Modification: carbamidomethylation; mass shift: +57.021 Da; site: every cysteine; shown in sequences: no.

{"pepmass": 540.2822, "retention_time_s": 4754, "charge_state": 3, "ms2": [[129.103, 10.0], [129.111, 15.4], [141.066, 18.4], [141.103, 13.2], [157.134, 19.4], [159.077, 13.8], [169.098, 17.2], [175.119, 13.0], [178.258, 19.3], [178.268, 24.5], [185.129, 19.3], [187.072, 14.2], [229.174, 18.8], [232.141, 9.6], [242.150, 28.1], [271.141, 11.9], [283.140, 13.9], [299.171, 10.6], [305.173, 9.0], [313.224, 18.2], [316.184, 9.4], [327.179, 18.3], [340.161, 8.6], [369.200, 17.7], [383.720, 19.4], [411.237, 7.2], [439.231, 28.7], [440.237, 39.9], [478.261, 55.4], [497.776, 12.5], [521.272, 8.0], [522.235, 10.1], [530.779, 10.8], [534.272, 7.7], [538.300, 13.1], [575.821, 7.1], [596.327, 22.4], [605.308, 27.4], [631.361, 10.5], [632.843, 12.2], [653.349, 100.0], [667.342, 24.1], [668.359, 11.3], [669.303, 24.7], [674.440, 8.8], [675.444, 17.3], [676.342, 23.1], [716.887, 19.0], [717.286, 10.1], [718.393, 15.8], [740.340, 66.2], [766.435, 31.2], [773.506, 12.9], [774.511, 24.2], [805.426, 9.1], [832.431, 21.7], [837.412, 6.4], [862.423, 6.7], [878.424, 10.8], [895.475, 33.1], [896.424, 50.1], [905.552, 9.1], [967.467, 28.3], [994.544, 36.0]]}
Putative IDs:
- ADPANGVVEIGGVAHGR: 99%
Modifications: none; Chemical formula: C68H111N23O23; Error: +1.5 ppm; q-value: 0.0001; From protein: Probable acetyltransferase protein (RHE_CH03633, Q2K448); Position in protein: 99-115; Taxon: Rhizobium etli; Stretches of unproven order: A1-D2, G6-V7, G12-V13
Explained peaks: 159.077 [a2] | 175.119 [y1] | 187.072 [b2] | 232.141 [y2] | 271.141 [internal NGV] | 283.140 [internal PAN] | 327.179 [y7(2+)] | 340.161 [internal PANG] | 369.200 [y3] | 383.720 [y8(2+)] | 439.231 [internal PANGV] | 440.237 [y4] | 478.261 [y15(3+)] | 497.776 [y10(2+)] | 538.300 [y11-18(2+)] | 575.821 [y12(2+)] | 596.327 [y6] | 632.843 [y13(2+)] | 653.349 [y7] | 668.359 [y14(2+)] | 716.887 [y15(2+)] | 766.435 [y8] | 895.475 [y9] | 994.544 [y10]

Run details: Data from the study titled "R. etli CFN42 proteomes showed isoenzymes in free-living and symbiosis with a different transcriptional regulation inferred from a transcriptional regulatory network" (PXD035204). The origin of the sample is Rhizobium etli CFN 42. Recorded for this sample: strain: CFN42; material: free-living cells; setting: free-living culture; time: 6 h growth; medium: minimal medium with ammonium chloride and succinate. The sample was digested using trypsin. Fragment spectra were generated by HCD and measured on LTQ.